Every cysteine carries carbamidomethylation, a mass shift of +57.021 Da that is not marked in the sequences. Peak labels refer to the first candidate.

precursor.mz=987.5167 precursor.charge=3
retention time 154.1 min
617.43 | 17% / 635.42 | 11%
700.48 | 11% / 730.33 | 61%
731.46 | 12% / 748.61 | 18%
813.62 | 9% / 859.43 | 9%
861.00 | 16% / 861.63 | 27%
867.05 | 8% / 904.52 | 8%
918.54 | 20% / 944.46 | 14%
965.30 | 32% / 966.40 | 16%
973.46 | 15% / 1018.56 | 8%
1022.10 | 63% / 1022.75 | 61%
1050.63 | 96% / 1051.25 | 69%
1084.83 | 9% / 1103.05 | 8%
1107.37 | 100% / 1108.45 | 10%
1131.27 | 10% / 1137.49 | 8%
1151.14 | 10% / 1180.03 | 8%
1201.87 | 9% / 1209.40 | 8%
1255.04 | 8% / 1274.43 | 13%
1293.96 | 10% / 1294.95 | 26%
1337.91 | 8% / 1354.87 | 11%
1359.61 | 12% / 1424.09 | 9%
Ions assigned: [(1107.37, "y22(2+)"), (1050.63, "y21(2+)"), (1022.10, "y20(2+)"), (730.33, "b6-H2O"), (965.30, "y18(2+)"), (861.63, "b7"), (918.54, "b8"), (748.61, "b6"), (617.43, "b5-H2O"), (731.46, "b6-H2O 13C"), (635.42, "b5"), (859.43, "b17(2+) or y8-NH3"), (867.05, "y16(2+)"), (1137.49, "b22(2+)")]
Sequences that fit: {"(+43.01)-VYDITIIGGGPVGLFTAFYGGMRQASVK": "40%", "anything else": "60%"}

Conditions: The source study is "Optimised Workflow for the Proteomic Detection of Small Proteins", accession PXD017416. Sample from Bacillus subtilis subsp. subtilis str. 168. Digestion was done with trypsin. Fragmented by CID. Fragments were measured at unit resolution, so match them within 0.5 m/z.